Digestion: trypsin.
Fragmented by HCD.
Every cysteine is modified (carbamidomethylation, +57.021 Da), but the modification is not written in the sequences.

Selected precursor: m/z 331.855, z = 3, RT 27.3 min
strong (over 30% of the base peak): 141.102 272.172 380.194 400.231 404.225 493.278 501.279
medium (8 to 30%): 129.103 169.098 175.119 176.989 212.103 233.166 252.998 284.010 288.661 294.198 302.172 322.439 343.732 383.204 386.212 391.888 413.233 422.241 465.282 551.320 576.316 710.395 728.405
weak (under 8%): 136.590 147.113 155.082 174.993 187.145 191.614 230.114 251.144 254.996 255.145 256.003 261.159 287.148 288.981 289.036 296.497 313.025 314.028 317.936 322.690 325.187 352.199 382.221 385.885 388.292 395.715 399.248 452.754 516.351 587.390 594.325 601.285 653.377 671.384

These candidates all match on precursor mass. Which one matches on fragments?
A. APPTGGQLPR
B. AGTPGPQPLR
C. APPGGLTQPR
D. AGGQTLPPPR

The peptide is APPGGLTQPR (C). Looking at matched b and y ions, we get 6 for A, 2 for B, 13 for C and 3 for D.

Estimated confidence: very high, 99%
Assigned peaks: y2^2+ at 136.590, a2 at 141.102, int(PG) at 155.082, b2 at 169.098, y1 at 175.119, int(PGG) at 212.103, int(TQ) at 230.114, y4^2+ at 251.144, y2-17 at 255.145, y2 at 272.172, int(PGGL) at 325.187, a5 at 352.199, b5 at 380.194, y3-18 at 382.221, y3-17 at 383.204, y3 at 400.231, y8-18^2+ at 404.225, y8^2+ at 413.233, int(PPGGL) at 422.241, y9-18^2+ at 452.754, a6 at 465.282, b6 at 493.278, y4 at 501.279, b7-18 at 576.316, b7 at 594.325, y6-18 at 653.377, y6 at 671.384, y7-18 at 710.395, y7 at 728.405